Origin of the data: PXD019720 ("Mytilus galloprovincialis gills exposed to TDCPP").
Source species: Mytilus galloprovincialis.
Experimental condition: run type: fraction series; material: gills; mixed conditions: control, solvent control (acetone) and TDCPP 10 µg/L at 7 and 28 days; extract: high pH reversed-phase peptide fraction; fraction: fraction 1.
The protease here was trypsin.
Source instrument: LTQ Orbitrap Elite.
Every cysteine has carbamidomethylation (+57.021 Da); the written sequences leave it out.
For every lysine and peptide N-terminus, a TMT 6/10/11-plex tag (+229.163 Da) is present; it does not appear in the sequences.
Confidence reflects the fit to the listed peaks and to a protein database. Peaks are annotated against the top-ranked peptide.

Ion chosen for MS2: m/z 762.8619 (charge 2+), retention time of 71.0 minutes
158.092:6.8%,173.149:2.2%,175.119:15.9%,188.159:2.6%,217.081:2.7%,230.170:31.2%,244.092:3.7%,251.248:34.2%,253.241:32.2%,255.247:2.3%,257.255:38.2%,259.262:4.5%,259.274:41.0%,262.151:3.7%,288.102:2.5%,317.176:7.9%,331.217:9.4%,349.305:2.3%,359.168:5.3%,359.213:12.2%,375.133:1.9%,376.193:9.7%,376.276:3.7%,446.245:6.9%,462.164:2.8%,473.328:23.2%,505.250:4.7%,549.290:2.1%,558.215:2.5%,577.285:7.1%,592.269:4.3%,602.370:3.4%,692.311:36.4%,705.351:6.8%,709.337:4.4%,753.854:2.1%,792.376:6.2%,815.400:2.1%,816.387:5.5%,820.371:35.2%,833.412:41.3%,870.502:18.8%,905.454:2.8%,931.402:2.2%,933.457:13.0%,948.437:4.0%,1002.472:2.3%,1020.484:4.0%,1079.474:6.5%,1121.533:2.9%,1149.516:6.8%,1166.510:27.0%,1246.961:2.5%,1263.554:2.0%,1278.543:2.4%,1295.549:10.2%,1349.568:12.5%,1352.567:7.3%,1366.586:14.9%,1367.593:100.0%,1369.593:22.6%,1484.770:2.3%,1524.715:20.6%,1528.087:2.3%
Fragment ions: y1 +R (175.12), y2 +S (262.15), y3 +N (376.19), y5 +SE (592.27), y6 +L (705.35), y7 +Q (833.41), y8 +D (948.44), y9 +M (1079.47), y10 +S (1166.51), b1 +E (359.21), b2 +S (446.25), b3 +M (577.29), b4 +D (692.31), b5 +Q (820.37), b6 +L (933.46), b7 +S (1020.48), y1-17 (158.09), y3-17 (359.17), y7-18 (815.40), y7-17 (816.39), y8-17 (931.40), b7-18 (1002.47), a1 (331.22), a3 (549.29), a5 (792.38), a6 (905.45), parent-18^2+ (753.85), parent (1524.72), internal-MDQ (375.13), internal-SMDQ (462.16), cleaved tag (230.17)
Best candidate: ESMDQLSENSR (very strong)
Elemental formula: C57[13C]4H102N17[15N]O25S; Calculated mass: 1523.7089 Da; Error: +0.2 ppm; Cleavages seen: 10 of 10; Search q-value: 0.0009; Precursor neutral mass: 1523.709 Da